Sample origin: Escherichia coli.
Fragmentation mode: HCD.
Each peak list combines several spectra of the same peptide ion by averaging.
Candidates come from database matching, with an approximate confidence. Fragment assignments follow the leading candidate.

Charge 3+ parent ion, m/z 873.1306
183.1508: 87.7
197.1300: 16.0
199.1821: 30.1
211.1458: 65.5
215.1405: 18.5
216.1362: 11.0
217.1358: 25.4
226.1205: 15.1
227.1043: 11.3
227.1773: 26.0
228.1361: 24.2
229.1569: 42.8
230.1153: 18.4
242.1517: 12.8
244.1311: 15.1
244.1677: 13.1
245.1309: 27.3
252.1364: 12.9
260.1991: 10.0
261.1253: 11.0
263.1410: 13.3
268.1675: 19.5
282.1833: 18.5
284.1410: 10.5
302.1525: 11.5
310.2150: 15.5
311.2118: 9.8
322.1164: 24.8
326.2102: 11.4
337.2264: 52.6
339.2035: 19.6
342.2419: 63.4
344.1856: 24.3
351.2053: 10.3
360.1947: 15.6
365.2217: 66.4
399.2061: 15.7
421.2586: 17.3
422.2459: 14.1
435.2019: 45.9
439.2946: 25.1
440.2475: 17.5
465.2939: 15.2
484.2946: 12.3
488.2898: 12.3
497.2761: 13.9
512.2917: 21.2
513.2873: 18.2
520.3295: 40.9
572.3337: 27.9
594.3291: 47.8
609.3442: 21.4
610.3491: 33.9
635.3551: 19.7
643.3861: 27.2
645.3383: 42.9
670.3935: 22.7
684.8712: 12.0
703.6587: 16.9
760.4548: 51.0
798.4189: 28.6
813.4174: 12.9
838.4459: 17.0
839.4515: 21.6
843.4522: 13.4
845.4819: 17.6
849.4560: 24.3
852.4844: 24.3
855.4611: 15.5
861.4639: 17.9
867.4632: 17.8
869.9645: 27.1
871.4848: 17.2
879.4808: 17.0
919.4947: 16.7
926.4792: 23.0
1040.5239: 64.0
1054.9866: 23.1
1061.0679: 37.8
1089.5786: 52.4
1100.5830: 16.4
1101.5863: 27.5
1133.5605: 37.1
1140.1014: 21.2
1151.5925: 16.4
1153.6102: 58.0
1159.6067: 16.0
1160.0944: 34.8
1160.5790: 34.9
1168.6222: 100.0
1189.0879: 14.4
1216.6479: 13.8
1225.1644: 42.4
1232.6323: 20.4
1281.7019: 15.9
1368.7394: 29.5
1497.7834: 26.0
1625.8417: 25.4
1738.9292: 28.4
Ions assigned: y3 421.2586, y4 520.3295, y5 635.3551, y6 798.4189, y7 926.4792, y8 1040.5239, y9 1153.6102, y10 1281.7019, y11 1368.7394, y11^2 684.8712, y12 1497.7834, y13 1625.8417, y13^2 813.4174, y14 1738.9292, y14^2 869.9645, y15^2 919.4947, y17^2 1061.0679, y18^2 1089.5786, y19^2 1140.1014, y20^2 1168.6222, y21^2 1225.1644, y22^3 849.4560, b3 282.1833, b4 339.2035, b6 497.2761, b7 594.3291, b9 879.4808, y20-H2O^2 1159.6067, y20-NH3^2 1160.0944, y21-NH3^2 1216.6479, b5-H2O 422.2459, b9-H2O 861.4639, b12-NH3 1232.6323, a4 311.2118, prec-NH3^3 867.4632, internal-PIG 268.1675, internal-KLNQ 484.2946, y20-NH3^2+i 1160.5790
Best match: APIGTGPWVLQESKLNQYDVFVR (99%)
Intensity explained: 41%
Stretches of unproven order: F21-R23